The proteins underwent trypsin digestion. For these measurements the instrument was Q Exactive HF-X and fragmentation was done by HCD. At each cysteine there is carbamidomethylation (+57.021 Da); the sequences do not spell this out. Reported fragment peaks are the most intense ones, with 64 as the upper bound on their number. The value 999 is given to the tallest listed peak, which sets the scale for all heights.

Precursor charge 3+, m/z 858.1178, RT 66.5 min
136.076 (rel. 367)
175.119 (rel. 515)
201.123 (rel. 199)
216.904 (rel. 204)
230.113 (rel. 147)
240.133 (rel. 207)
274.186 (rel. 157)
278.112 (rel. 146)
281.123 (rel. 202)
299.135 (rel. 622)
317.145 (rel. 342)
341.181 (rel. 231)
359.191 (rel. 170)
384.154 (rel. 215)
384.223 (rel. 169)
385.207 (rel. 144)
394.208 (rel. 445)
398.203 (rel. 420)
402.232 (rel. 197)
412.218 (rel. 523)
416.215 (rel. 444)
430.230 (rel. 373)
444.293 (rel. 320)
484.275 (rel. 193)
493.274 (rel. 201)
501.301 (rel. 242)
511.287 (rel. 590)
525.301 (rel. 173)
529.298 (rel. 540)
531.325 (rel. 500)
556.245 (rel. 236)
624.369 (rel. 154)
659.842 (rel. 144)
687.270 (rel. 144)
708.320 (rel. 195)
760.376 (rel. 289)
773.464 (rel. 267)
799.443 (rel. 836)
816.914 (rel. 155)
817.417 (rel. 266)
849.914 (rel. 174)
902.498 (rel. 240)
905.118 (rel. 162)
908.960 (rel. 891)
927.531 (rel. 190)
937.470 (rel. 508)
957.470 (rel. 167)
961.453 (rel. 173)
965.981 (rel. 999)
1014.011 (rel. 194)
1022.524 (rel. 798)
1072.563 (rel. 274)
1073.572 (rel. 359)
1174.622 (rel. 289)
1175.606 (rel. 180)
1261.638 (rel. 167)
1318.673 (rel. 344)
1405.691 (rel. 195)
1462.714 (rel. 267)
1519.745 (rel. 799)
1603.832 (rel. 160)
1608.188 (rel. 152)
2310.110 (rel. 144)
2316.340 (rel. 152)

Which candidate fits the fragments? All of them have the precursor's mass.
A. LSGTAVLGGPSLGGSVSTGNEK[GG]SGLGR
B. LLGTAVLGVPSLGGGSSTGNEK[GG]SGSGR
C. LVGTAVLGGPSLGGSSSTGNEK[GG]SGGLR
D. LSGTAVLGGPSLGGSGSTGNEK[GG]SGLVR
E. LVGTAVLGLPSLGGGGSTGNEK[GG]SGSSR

Answer: D

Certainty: 99%
Assignments:
175.119	y1
274.186	y2
444.293	y4
531.325	y5
773.464	y6
902.498	y7
1073.572	y9
1174.622	y10
1261.638	y11
1318.673	y12
659.842	y12++
1405.691	y13
1462.714	y14
1519.745	y15
760.376	y15++
816.914	y16++
908.960	y18++
937.470	y19++
965.981	y20++
1022.524	y21++
201.123	b2
359.191	b4
430.230	b5
529.298	b6
957.470	y20-NH3++
1014.011	y21-NH3++
240.133	b3-H2O
341.181	b4-H2O
412.218	b5-H2O
511.287	b6-H2O
624.369	b7-H2O
402.232	a5
501.301	a6
230.113	GTA internal
299.135	GGPS internal
317.145	SGTA internal
817.417	y16++ isotope